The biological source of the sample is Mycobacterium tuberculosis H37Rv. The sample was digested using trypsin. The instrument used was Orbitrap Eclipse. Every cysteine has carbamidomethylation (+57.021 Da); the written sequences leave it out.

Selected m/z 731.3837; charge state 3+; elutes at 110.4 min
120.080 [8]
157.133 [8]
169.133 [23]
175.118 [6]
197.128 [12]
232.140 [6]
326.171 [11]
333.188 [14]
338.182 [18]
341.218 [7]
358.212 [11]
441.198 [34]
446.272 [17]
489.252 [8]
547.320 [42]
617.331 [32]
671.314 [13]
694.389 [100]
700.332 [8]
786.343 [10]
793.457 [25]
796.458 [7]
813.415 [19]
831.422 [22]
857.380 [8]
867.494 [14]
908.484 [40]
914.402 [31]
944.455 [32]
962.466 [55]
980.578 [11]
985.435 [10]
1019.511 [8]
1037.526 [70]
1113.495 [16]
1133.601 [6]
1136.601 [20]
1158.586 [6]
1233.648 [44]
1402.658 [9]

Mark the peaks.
[(120.080, "imm. F"), (157.133, "a(2)"), (175.118, "y(1)"), (338.182, "y(2)"), (341.218, "b(4)"), (671.314, "y(5)"), (786.343, "y(6)"), (796.458, "b(9)"), (857.380, "y(7)"), (867.494, "b(10)"), (914.402, "y(8)"), (980.578, "b(11)"), (985.435, "y(9)"), (1113.495, "y(11)")]

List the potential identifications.
AIGVLGGEVALVGAAGADFADYR, very strong

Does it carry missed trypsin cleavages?
Count: 0.

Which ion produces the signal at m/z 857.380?
The ion at m/z 857.380 is y(7), corresponding to the last 7 residues (ADFADYR), charge 1+.

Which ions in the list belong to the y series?
y1, y2, y5, y6, y7, y8, y9 and y11.

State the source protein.
Adenosine kinase (adoK, P9WID5), residues 56 to 78.